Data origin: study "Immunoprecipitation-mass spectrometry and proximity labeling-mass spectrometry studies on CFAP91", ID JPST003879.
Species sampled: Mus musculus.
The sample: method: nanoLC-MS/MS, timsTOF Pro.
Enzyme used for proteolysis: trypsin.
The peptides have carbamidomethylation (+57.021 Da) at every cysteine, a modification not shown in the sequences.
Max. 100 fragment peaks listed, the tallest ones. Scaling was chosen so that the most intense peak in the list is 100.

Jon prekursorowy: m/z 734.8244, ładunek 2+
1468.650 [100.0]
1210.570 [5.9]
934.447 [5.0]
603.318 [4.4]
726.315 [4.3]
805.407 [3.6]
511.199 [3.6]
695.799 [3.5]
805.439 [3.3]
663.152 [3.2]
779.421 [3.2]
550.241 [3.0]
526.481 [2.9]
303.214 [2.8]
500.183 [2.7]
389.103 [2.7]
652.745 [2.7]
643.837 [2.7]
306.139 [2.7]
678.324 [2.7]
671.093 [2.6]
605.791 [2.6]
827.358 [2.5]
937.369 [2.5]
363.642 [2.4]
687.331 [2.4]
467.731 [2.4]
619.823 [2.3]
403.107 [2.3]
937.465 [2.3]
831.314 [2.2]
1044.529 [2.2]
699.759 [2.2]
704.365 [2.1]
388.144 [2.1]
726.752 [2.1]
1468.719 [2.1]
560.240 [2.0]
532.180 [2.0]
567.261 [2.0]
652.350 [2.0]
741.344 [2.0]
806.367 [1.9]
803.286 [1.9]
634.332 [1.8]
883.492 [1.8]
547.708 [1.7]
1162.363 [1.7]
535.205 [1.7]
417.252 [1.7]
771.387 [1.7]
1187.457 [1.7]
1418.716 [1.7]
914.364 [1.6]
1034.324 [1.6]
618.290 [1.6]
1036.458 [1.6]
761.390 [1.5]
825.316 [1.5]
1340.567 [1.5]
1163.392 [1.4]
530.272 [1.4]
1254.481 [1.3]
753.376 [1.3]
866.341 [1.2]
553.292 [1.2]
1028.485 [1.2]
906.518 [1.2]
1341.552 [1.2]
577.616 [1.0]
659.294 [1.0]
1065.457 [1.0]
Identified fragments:
m/z 303.214: y(2)+ +RK
m/z 417.252: y(3)+ +N
m/z 603.318: y(5)+ +AD
m/z 704.365: y(6)+ +T
m/z 805.407: y(7)+ +T
m/z 934.447: y(8)+ +E
m/z 467.731: y(8)++
m/z 1210.570: y(10)+ +FE
m/z 605.791: y(10)++
m/z 535.205: b(4)+
m/z 866.341: b(7)+ +ETT
m/z 937.369: b(8)+ +A
m/z 687.331: y(6)-NH3+
m/z 388.144: b(3)-H2O+
m/z 726.315: prec-NH3++
m/z 1468.650: prec+
Putative peptide: EEFEETTADNRK (prob. 0.99)
Molecular formula: C60H93N17O26 | Theoretical neutral mass: 1467.6478 Da | Precursor error: -9.2 ppm | Order not shown by the fragments: F3-E4, R11-K12